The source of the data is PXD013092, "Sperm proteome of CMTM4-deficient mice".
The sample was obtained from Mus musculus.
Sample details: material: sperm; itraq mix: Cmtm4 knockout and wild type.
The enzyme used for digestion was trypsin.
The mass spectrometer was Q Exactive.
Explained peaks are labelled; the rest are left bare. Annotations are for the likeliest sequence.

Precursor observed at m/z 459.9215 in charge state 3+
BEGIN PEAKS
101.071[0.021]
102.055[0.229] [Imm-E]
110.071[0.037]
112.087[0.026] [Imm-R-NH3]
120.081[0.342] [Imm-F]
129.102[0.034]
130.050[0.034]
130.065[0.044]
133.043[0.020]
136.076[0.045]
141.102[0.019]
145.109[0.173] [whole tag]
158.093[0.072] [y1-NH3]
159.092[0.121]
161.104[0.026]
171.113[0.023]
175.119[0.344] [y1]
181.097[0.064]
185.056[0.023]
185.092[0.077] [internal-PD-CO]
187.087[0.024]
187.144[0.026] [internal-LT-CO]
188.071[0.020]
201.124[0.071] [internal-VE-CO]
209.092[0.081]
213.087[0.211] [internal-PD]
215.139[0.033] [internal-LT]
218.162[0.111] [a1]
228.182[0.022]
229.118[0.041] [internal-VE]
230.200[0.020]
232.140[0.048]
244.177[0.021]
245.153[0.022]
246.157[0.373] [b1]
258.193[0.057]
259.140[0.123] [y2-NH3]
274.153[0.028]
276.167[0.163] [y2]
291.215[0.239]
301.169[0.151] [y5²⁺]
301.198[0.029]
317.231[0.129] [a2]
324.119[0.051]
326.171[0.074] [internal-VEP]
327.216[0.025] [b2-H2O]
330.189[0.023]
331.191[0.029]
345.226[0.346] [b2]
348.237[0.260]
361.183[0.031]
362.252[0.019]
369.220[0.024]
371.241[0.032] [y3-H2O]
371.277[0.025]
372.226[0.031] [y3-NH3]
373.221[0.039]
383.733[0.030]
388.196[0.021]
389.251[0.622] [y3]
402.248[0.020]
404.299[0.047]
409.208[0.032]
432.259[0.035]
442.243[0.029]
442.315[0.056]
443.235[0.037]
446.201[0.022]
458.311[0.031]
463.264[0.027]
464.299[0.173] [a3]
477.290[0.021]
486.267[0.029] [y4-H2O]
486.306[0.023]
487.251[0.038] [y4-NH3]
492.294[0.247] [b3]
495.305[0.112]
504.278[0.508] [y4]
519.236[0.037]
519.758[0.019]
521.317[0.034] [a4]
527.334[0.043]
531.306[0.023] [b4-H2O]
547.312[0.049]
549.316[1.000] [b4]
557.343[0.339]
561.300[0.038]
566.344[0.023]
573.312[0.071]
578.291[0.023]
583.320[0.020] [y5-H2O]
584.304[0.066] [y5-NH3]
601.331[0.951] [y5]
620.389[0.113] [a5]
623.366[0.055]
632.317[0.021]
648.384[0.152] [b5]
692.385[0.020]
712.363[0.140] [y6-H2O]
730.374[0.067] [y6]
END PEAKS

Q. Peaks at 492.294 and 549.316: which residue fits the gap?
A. The residue mass of glycine (G) is 57.021, which matches the gap of 57.022.

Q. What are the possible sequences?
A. (+144.10)-TVFGVEPDLTR (0.99)